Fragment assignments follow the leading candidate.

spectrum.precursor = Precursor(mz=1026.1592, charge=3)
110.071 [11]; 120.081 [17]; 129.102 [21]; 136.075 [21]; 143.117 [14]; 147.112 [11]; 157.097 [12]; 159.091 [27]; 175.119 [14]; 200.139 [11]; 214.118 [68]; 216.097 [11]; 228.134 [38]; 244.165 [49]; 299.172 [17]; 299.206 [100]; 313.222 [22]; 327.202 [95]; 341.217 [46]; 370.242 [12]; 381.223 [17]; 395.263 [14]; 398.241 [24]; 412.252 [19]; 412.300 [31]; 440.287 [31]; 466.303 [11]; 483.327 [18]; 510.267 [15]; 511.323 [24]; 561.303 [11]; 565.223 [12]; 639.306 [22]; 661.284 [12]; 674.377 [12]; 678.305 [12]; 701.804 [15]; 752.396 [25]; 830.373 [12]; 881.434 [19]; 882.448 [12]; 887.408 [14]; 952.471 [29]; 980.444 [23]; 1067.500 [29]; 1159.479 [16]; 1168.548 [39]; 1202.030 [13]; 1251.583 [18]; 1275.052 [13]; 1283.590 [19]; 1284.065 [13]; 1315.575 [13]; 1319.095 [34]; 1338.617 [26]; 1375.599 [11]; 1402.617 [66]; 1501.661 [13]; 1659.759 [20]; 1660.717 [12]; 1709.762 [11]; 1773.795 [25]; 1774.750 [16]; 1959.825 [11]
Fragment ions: 147.112 = y(1) +K; 244.165 = y(2) +P; 381.223 = y(3) +H; 510.267 = y(4) +E; 639.306 = y(5) +E; 752.396 = y(6) +L; 881.434 = y(7) +E; 952.471 = y(8) +A; 1067.500 = y(9) +D; 1168.548 = y(10) +T; 1315.575 = y(11) +M[Oxidation]; 1402.617 = y(12) +S; 701.804 = y(12)^2; 1501.661 = y(13) +V; 1659.759 = y(15) +GT; 830.373 = y(15)^2; 1773.795 = y(16) +N; 887.408 = y(16)^2; 980.444 = y(17)^2 +W; 1202.030 = y(21)^2; 1283.590 = y(22)^2 +Y; 1319.095 = y(23)^2 +A; 157.097 = b(2) +VG; 214.118 = b(3) +G; 327.202 = b(4) +L; 440.287 = b(5) +I; 511.323 = b(6) +A; 674.377 = b(7) +Y; 1251.583 = y(11)-64; 1338.617 = y(12)-64; 1275.052 = y(22)-17^2; 129.102 = a(2); 299.206 = a(4); 483.327 = a(6); 216.097 = int. NT; 228.134 = int. GGL; 341.217 = int. GGLI; 110.071 = H immonium; 136.075 = Y immonium; 159.091 = W immonium
Proposed peptide: VGGLIAYDNTLWNGTVSM[Oxidation]TDAELEEHPK 99%
Molecular formula: C134H206N34O47S
Theoretical neutral mass: 3075.4495 Da
Precursor mass error: +2.0 ppm
Explained intensity: 76%
Protein match: Caffeoyl-CoA O-methyltransferase (AXG93_3114s1110, A0A176W836)
Species: Marchantia polymorpha

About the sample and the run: The sample is from Marchantia polymorpha. Conditions of this sample: run type: fraction series; material: thallus with rhizoids; pooled conditions: Tak-1, Tak-2, Mpfer-1, Mpmri-1; extract: strong cation exchange fractionation; fraction: SCX fraction 8. The protease used was trypsin. Instrument and fragmentation method: Q Exactive Plus, HCD.